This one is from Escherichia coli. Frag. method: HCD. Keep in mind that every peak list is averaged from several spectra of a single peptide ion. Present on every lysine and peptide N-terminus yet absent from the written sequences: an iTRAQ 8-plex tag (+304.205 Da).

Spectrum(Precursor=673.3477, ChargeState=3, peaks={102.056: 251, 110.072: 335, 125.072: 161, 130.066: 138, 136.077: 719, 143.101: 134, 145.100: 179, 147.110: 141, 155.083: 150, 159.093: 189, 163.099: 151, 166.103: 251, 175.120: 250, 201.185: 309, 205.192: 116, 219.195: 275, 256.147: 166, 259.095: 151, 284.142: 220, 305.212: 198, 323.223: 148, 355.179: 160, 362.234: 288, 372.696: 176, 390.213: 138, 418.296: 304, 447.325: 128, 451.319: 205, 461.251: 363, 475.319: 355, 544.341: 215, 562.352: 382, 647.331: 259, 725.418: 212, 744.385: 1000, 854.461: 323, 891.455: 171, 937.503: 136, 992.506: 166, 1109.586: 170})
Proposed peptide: GISYETATFPWAASGR
Estimated confidence: secure
Modified residues: only the fixed ones | Molecular formula: C85[13C]7H136N23[15N]O27 | Calculated monoisotopic mass: 2017.0212 Da | Share of listed intensity explained: 68% | Protein: Dihydrolipoyl dehydrogenase (lpdA, P0A9P0) | Stretches of unproven order: T6-A7, A13-G15
Identified fragments: [(175.120, "y1"), (390.213, "y4"), (461.251, "y5"), (647.331, "y6"), (744.385, "y7"), (372.696, "y7^2"), (891.455, "y8"), (992.506, "y9"), (362.234, "b1"), (475.319, "b2"), (562.352, "b3"), (725.418, "b4"), (854.461, "b5"), (544.341, "b3-H2O"), (937.503, "b6-H2O"), (1109.586, "b8-H2O"), (447.325, "a2"), (256.147, "int(PW-CO)"), (284.142, "int(PW)"), (355.179, "int(PWA)"), (102.056, "Imm-E"), (136.077, "Imm-Y"), (159.093, "Imm-W"), (305.212, "whole tag")]